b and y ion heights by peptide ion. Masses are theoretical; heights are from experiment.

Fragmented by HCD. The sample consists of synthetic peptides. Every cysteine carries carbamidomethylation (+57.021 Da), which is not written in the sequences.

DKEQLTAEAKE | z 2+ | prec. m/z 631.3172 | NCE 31
148.060 14 y1
244.129 52 b2
276.155 75 y2
347.193 74 y3
373.172 69 b3
458.225 8 b8++
476.235 23 y4
501.230 25 b4
547.272 38 y5
557.791 8 b10++
573.804 53 y10++
614.314 39 b5
648.320 75 y6
715.362 15 b6
761.404 52 y7
786.399 14 b7
889.463 54 y8
915.442 42 b8
986.479 62 b9
1018.505 100 y9
1114.574 5 b10

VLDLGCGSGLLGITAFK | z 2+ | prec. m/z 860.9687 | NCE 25
147.113 10 y1
213.160 26 b2
294.181 23 y2
328.187 100 b3
365.218 19 y3
441.271 18 b4
466.266 60 y4
498.292 17 b5
579.350 6 y5
612.326 6 y12++
636.372 51 y6
640.837 9 y13++
658.323 13 b6
697.379 18 y14++
715.344 5 b7
749.456 30 y7
754.893 15 y15++
802.376 7 b8
811.435 9 y16++
859.398 4 b9
862.540 7 y8
919.561 31 y9
972.482 10 b10
1006.593 16 y10
1063.615 49 y11
1085.566 8 b11
1142.587 5 b12
1223.645 31 y12
1255.672 7 b13
1280.667 70 y13
1356.719 2 b14
1393.751 11 y14
1427.756 2 b15
1508.778 16 y15
1574.825 1 b16

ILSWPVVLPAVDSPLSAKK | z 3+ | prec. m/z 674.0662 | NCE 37
147.113 4 y1
227.175 32 b2
275.208 4 y2
314.207 14 b3
322.211 2 y6++
346.245 3 y3
365.727 2 y7++
433.277 9 y4
508.293 1 y10++
546.361 2 y5
556.819 19 y11++
597.340 2 b5
613.361 3 y12++
643.414 24 y6
696.408 1 b6
712.430 3 y14++
730.446 27 y7
760.956 3 y15++
795.476 2 b7
845.473 21 y8
944.541 14 y9
1015.578 11 y10
1112.631 100 y11
1225.715 19 y12
1324.783 11 y13
1423.852 2 y14
1520.905 3 y15

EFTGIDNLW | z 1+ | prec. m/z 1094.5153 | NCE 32
205.097 36 y1
277.118 38 b2
318.181 40 y2
435.187 100 b4
548.271 50 b5
663.298 52 b6
777.341 50 b7